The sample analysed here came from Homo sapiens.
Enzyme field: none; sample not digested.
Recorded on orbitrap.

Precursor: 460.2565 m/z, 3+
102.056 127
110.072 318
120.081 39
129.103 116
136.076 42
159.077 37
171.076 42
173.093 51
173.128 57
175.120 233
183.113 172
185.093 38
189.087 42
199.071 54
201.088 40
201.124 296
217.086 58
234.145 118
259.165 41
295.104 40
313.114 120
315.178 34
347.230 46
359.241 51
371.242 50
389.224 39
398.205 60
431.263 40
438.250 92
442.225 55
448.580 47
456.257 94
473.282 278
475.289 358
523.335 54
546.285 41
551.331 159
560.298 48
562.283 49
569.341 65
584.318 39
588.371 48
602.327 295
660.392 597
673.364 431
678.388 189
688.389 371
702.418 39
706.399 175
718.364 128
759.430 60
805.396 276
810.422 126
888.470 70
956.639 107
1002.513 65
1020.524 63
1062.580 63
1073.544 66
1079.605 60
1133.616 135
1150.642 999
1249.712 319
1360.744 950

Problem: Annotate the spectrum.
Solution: y1 +R 175.120 | y3 +AI 359.241 | y4 +N 473.282 | y5 +E 602.327 | y6 +A 673.364 | y7 +H 810.422 | y9 +RI 1079.605 | y10 +A 1150.642 | y11 +V 1249.712 | b4 456.257 | b5 +I 569.341 | b6 +H 706.399 | b7++ +A 389.224 | b9 +EN 1020.524 | b10++ +A 546.285 | y5-H2O 584.318 | y9-NH3 1062.580 | y10-NH3 1133.616 | b4-H2O 438.250 | b5-H2O 551.331 | b6-H2O 688.389 | b7-H2O 759.430 | b8-H2O 888.470 | b9-H2O 1002.513 | b10-H2O 1073.544 | a1 102.056 | a2 201.124 | int AE-CO 173.093 | int AE 201.088 | imm H 110.072

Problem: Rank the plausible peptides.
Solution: EVARIHAENAIR
Confidence: very high